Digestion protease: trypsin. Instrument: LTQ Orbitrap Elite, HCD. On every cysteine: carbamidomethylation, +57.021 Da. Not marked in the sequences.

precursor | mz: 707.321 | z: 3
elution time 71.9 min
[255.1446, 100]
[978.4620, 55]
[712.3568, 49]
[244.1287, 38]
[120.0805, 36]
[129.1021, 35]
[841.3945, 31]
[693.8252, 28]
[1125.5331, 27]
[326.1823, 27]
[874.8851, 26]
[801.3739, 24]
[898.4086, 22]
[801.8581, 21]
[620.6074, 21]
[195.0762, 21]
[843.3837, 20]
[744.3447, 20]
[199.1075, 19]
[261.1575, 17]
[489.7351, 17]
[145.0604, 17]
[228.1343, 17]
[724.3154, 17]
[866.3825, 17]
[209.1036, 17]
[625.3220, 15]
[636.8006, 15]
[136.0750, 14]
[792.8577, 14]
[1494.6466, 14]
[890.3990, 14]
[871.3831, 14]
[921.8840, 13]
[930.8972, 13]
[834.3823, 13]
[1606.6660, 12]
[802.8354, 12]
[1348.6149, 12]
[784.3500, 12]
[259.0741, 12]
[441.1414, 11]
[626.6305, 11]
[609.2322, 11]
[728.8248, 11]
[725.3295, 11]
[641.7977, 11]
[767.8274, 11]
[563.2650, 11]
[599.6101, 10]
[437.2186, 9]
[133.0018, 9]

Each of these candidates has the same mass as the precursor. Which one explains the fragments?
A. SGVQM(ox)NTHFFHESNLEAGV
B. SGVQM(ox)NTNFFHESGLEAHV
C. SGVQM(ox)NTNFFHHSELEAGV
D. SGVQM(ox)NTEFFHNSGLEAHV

Choice B, SGVQM(ox)NTNFFHESGLEAHV. The counts of b and y ions that match are 7 for A, 16 for B, 12 for C and 10 for D.

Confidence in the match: 99%
Annotation:
120.0805,F immonium
145.0604,b2
209.1036,int(AH)
228.1343,int(VQ)
244.1287,b3
255.1446,y2
326.1823,y3
437.2186,y4-H2O
489.7351,y9^2
563.2650,y10^2
625.3220,y6
636.8006,y11^2
693.8252,y12^2
712.3568,y7
744.3447,y13^2
767.8274,b14-H2O^2
792.8577,y14-NH3^2
801.3739,y14^2
841.3945,y8
866.3825,y15-NH3^2
874.8851,y15^2
978.4620,y9
1125.5331,y10